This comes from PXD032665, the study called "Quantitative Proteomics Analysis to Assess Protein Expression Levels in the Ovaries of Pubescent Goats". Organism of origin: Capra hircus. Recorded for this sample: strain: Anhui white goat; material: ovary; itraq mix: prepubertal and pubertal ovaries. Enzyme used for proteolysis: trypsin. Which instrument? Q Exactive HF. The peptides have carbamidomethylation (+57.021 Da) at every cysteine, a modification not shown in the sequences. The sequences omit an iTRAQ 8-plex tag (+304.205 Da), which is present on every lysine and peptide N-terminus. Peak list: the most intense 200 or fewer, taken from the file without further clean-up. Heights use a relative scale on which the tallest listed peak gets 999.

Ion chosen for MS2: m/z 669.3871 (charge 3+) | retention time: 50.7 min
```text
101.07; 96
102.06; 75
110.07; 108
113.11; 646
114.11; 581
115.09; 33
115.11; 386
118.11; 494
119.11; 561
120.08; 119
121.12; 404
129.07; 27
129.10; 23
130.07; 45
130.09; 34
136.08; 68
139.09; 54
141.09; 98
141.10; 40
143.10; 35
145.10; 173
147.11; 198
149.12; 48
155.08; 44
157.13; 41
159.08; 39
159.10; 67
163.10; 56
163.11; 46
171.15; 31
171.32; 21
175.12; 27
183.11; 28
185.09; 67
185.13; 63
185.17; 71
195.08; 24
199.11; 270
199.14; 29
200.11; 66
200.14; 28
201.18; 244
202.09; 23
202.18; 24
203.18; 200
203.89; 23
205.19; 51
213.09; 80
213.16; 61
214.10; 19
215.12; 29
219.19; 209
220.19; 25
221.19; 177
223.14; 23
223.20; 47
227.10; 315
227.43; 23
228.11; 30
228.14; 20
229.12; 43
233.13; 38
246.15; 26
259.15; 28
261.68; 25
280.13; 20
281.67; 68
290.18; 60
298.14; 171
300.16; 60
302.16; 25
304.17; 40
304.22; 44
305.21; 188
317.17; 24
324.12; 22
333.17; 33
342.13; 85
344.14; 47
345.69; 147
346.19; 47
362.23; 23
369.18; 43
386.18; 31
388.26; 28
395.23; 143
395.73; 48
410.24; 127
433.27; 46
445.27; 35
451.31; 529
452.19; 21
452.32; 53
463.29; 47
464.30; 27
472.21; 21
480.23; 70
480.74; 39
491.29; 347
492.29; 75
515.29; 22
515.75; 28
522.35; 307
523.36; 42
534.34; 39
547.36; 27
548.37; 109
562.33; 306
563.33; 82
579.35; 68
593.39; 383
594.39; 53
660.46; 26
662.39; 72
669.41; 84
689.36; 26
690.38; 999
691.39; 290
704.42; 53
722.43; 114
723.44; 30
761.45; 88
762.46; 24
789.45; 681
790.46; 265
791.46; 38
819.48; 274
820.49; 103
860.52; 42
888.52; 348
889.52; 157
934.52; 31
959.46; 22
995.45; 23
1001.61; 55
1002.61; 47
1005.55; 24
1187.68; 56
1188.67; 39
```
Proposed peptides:
#1 WAQVVLADPEAAK: 99%
Elemental formula: C78[13C]14H148N22[15N]2O25 | Theoretical neutral mass: 2005.1458 Da | Precursor mass error: -3.1 ppm | Cleavages seen: 12 of 12 | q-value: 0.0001 | Source protein: Glucosylceramidase (GBA1, A0A8C2N4S9) | Protein's organism: Capra hircus | Precursor neutral mass: 2005.139 Da | Order taken from the database: none
Assignments: imm(Q) (101.07), imm(E) (102.06), reporter ion (113.11), reporter ion (114.11), reporter ion (115.11), reporter ion (118.11), reporter ion (119.11), reporter ion (121.12), internal-LA-CO (157.13), internal-VV-CO (171.15), internal-DP-CO (185.09), internal-LA (185.13), internal-VL-CO (185.17), internal-PE-CO (199.11), internal-VV (199.14), internal-DP (213.09), internal-VL (213.16), internal-PE (227.10), internal-PE 13C (228.11), y2(2+) (261.68), internal-PEA (298.14), intact tag (305.21), internal-DPE-H2O (324.12), internal-DPE (342.13), internal-PEAA (369.18), y5(2+) (410.24), y1 (451.31), y1 13C (452.32), a1 (463.29), a1 13C (464.30), b1 (491.29), b1 13C (492.29), y2 (522.35), y2 13C (523.36), a2 (534.34), b2 (562.33), b2 13C (563.33), y3 (593.39), y3 13C (594.39), a3 (662.39), b3 (690.38), b3 13C (691.39), y4-H2O (704.42), y4 (722.43), a4 (761.45), a4 13C (762.46), b4 (789.45), b4 13C (790.46), b4 13C2 (791.46), y5 (819.48), y5 13C (820.49), a5 (860.52), b5 (888.52), b5 13C (889.52), y6 (934.52), b6 (1001.61), b6 13C (1002.61), y7 (1005.55), b8 (1187.68)